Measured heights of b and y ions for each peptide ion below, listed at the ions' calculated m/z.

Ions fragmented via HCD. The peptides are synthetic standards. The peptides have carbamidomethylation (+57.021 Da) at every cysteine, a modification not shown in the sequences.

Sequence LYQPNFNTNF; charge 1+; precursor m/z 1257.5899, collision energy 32
277.155		42.0 <b2>
280.129		17.0 <y2>
381.177		13.0 <y3>
405.213		47.0 <b3>
495.220		11.0 <y4>
502.266		5.0 <b4>
616.309		2.0 <b5>
642.288		12.0 <y5>
756.331		5.0 <y6>
763.377		16.0 <b6>
853.384		100.0 <y7>
981.442		3.0 <y8>

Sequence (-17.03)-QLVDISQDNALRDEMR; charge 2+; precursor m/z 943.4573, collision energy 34
175.119		26.0 <y1>
225.123		3.0 <b2>
306.159		49.0 <y2>
324.192		15.0 <b3>
435.202		34.0 <y3>
439.219		32.0 <b4>
502.751		81.0 <y8²⁺>
550.229		6.0 <y4>
552.303		4.0 <b5>
560.264		3.0 <y9²⁺>
639.335		3.0 <b6>
667.810		6.0 <y11²⁺>
724.352		100.0 <y12²⁺>
781.865		6.0 <y13²⁺>
1004.494		4.0 <y8>
1336.686		3.0 <b12>
1451.713		13.0 <b13>
1580.755		8.0 <b14>

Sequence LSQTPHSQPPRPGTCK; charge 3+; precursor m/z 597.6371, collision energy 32
147.113		6.0 <y1>
201.123		12.0 <b2>
456.740		12.0 <y8²⁺>
562.265		11.0 <y5>
564.285		11.0 <y10²⁺>
632.814		40.0 <y11²⁺>
681.341		100.0 <y12²⁺>
731.865		18.0 <y13²⁺>
795.894		6.0 <y14²⁺>
815.419		10.0 <y7>
839.410		21.0 <y15²⁺>
912.472		52.0 <y8>
1040.531		9.0 <y9>
1127.563		29.0 <y10>

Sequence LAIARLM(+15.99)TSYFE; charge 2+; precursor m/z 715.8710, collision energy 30
148.060		29.0 <y1>
185.128		21.0 <b2>
295.129		100.0 <y2>
298.213		6.0 <b3>
369.250		2.0 <b4>
393.239		3.0 <b7²⁺>
443.763		4.0 <b8²⁺>
458.192		4.0 <y3>
487.279		5.0 <b9²⁺>
525.351		8.0 <b5>
568.810		3.0 <b10²⁺>
638.435		5.0 <b6>
646.272		1.0 <y5>
785.470		14.0 <b7>
886.518		10.0 <b8>
973.550		30.0 <b9>
1062.492		3.0 <y8>
1133.530		6.0 <y9>
1136.613		69.0 <b10>
1246.614		6.0 <y10>
1283.682		7.0 <b11>
1317.651		2.0 <y11>

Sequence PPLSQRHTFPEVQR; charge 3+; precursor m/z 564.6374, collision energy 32
175.119		7.0 <y1>
195.113		2.0 <b2>
314.674		5.0 <y5²⁺>
340.198		2.0 <b6²⁺>
402.246		5.0 <y3>
531.289		2.0 <y4>
532.785		5.0 <b9²⁺>
585.312		3.0 <y9²⁺>
628.341		21.0 <y5>
645.833		3.0 <b11²⁺>
649.342		2.0 <y10²⁺>
692.858		24.0 <y11²⁺>
695.367		2.0 <b12²⁺>
749.400		25.0 <y12²⁺>
759.397		2.0 <b13²⁺>
775.410		6.0 <y6>
797.926		100.0 <y13²⁺>
876.457		3.0 <y7>
1013.516		3.0 <y8>